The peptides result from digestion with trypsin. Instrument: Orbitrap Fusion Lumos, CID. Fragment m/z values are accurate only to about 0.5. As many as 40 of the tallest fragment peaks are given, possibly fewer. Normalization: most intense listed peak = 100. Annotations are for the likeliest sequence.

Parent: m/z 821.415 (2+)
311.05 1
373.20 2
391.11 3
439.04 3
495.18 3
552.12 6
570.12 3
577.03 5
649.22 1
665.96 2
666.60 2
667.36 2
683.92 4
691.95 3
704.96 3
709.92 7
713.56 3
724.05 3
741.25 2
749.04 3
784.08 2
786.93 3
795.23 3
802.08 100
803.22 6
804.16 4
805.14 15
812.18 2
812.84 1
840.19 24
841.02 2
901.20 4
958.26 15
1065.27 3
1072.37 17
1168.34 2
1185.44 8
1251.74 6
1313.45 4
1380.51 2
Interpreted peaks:
b4-H2O: 311.05
y3: 391.11
b6-H2O: 439.04
b7-H2O: 552.12
b7: 570.12
y4: 577.03
b9-NH3: 724.05
b9: 741.25
y6: 802.08
y6+i: 803.22
b10: 840.19
b10+i: 841.02
y7: 901.20
y8: 958.26
b12: 1065.27
y9: 1072.37
y10-NH3: 1168.34
y10: 1185.44
y12: 1313.45
b14: 1380.51
Plausible peptides:
#1 GSALGALNGVPQWEDK	99%
Modified residues: none
Theoretical neutral mass: 1640.8158 Da
Intensity explained: 75%
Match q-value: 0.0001